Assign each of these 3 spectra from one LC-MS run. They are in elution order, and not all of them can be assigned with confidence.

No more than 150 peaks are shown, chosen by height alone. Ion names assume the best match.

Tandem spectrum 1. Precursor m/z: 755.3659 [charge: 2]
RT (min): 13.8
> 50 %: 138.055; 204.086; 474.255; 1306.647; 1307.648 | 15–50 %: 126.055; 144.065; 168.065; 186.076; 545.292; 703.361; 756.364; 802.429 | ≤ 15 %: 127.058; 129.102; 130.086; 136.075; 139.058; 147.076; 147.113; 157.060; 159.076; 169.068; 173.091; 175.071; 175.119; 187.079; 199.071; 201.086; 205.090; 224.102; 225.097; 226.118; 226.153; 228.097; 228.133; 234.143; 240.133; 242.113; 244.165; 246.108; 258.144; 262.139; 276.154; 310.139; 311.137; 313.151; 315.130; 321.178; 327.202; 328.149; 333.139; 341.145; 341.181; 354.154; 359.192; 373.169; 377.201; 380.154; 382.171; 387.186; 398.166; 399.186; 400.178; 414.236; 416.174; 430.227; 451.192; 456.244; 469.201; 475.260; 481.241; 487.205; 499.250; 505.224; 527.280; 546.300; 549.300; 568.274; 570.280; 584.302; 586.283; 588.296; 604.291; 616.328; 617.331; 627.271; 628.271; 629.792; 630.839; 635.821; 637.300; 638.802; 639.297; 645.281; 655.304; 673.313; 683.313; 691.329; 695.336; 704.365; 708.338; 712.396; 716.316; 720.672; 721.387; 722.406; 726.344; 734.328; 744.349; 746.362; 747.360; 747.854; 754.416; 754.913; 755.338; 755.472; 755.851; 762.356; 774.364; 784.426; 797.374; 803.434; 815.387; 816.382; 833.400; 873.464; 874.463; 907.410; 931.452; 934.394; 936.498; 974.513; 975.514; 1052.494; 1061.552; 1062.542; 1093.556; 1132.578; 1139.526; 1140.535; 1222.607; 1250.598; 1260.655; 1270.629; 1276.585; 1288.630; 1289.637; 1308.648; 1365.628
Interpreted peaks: HexNAc fragment oxonium at 138.055 | Y0 at 1306.647 | HexNAc oxonium at 204.086 | y4 at 474.255 | Y0 M+1 at 1307.648 | HexNAc-H2O oxonium at 186.076 | HexNAc-2H2O oxonium at 168.065 | y7 at 703.361 | y5 at 545.292 | HexNAc fragment oxonium at 144.065 | y8 at 802.429 | Y0 M+2 at 1308.648 | y9 at 873.464 | y4 M+1 at 475.260 | y6 at 616.328 | y4-H2O at 456.244 | y7 M+1 at 704.365 | b3-H2O at 228.097 | b10 at 833.400 | y1-H2O at 129.102 | y11 at 1061.552 | y1 at 147.113 | HexNAc fragment oxonium M+1 at 139.058 | y2 at 276.154 | y10 at 974.513 | HexNAc oxonium M+1 at 205.090 | y5 M+1 at 546.300 | b9-H2O at 744.349 | b6 at 505.224 | b10-H2O at 815.387 | y8 M+1 at 803.434 | b7-H2O at 586.283 | y9 M+1 at 874.463 | y2-H2O at 258.144 | internal-PTE at 328.149 | internal-TA at 173.091 | y6 M+1 at 617.331 | b7 at 604.291 | b2-H2O at 157.060 | y3 at 377.201 | y5-H2O at 527.280 | b2 at 175.071 | b3 at 246.108 | y3-H2O at 359.192 | y1-NH3 at 130.086 | b8-H2O at 673.313 | y10 M+1 at 975.514 | y12 at 1132.578 | b4-H2O at 315.130 | internal-PTE-H2O at 310.139 | b5-H2O at 416.174 | internal-AAP at 240.133 | internal-SA at 159.076 | HexNAc-2H2O oxonium M+1 at 169.068 | b9 at 762.356 | internal-AAPT at 341.181 | internal-APTE at 399.186 | HexNAc-H2O oxonium M+1 at 187.079
Best match: SSASTAVSAAPTEK with O-linked sugar of composition HexNAc1 (+203.079 Da); the site is not settled
ID confidence: high

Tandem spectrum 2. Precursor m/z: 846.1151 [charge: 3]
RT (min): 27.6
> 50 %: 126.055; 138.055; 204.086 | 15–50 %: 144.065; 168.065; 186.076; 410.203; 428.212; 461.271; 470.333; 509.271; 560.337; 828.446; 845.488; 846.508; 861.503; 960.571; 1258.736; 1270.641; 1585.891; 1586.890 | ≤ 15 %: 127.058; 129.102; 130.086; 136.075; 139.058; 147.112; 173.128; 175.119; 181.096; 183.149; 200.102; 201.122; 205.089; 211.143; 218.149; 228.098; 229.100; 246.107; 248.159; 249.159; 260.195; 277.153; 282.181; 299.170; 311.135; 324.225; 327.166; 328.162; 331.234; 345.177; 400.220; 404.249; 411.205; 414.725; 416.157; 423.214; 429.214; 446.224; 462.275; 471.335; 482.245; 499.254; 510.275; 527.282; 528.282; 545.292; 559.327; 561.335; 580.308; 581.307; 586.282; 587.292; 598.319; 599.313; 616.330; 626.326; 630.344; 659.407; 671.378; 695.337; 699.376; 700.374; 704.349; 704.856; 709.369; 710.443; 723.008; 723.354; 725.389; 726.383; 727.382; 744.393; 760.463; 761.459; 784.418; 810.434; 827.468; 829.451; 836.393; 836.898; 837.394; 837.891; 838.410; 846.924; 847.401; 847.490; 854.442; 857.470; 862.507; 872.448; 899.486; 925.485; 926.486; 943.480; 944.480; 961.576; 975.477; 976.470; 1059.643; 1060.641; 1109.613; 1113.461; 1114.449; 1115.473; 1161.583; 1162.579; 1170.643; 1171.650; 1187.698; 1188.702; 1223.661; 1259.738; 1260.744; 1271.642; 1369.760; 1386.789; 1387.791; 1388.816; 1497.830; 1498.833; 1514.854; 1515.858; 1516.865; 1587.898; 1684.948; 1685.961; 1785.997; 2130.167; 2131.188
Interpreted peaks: none made
Best match: no reliable match

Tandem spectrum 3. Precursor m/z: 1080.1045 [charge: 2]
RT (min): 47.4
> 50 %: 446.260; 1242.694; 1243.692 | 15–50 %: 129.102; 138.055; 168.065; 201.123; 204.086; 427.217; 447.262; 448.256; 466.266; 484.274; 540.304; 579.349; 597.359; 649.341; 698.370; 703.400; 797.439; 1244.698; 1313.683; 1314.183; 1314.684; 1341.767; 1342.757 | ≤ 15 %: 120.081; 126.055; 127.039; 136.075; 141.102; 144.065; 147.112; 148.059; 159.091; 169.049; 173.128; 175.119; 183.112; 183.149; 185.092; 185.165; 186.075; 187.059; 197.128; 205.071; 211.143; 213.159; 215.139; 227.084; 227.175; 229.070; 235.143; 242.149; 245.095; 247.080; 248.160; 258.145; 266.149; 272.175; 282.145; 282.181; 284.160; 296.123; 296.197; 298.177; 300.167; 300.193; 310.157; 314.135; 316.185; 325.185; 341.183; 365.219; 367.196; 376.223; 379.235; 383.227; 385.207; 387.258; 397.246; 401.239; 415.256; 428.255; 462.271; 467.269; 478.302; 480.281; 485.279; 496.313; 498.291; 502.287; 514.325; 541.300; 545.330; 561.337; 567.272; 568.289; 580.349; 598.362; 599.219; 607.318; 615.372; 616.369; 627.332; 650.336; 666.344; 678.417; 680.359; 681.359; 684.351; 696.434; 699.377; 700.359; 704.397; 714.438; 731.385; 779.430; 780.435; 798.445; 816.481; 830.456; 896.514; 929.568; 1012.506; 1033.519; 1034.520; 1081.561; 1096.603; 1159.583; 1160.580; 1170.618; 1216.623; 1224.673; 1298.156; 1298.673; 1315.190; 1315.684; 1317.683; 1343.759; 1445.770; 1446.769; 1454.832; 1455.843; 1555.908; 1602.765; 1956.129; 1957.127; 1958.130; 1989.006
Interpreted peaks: y4 at 446.260 | y12 at 1242.694 | y12 M+1 at 1243.692 | b5-H2O at 484.274 | HexNAc fragment oxonium at 138.055 | b2 at 201.123 | b6-H2O at 597.359 | HexNAc oxonium at 204.086 | y13 at 1341.767 | y12 M+2 at 1244.698 | internal-PSEL at 427.217 | y4 M+1 at 447.262 | internal-PSELI at 540.304 | y7 at 703.400 | HexNAc-2H2O oxonium at 168.065 | y1-H2O at 129.102 | internal-VPT at 298.177 | y5 at 545.330 | a2 at 173.128 | internal-LVPS at 397.246 | b6 at 615.372 | internal-VPS at 284.160 | b4-H2O at 383.227 | HexNAc-H2O oxonium at 186.075 | internal-PSE at 314.135 | internal-IVTT at 415.256 | internal-IV-CO at 185.165 | internal-VPS-H2O at 266.149 | b6-H2O M+1 at 598.362 | internal-IV at 213.159 | y4-H2O at 428.255 | b7-H2O at 696.434 | Y0 at 1956.129 | y2 at 248.160 | b5 at 502.287 | b5-H2O M+1 at 485.279 | Y0 M+1 at 1957.127 | internal-PS at 185.092 | internal-TL at 215.139 | b4 at 401.239 | HexNAc fragment oxonium at 144.065 | b3 at 300.193 | internal-VP at 197.128 | y15 at 1555.908 | y14 M+1 at 1455.843 | b7 at 714.438 | b3-H2O at 282.181 | y8 at 816.481 | y12-H2O at 1224.673 | y9 at 929.568 | y14 at 1454.832 | y1 at 147.112 | internal-PSELIS at 627.332 | internal-SAV at 258.145 | internal-TTL at 316.185 | internal-LI at 227.175 | Y0 M+2 at 1958.130 | internal-PSE-H2O at 296.123
Best match: SIVTTLVPSELISAVPTTK and O-linked sugar of composition HexNAc1 (+203.079 Da), position not fixed by the fragments
ID confidence: high

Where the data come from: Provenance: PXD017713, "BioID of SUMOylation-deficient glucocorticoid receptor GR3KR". The sample comes from Homo sapiens. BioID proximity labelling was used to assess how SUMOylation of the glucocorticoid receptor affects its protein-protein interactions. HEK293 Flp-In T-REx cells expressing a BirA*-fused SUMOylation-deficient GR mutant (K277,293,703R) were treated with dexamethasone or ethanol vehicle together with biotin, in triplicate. The proteins were cleaved with trypsin. Mass spectrometer: LTQ Orbitrap Elite. Fragmentation method: HCD.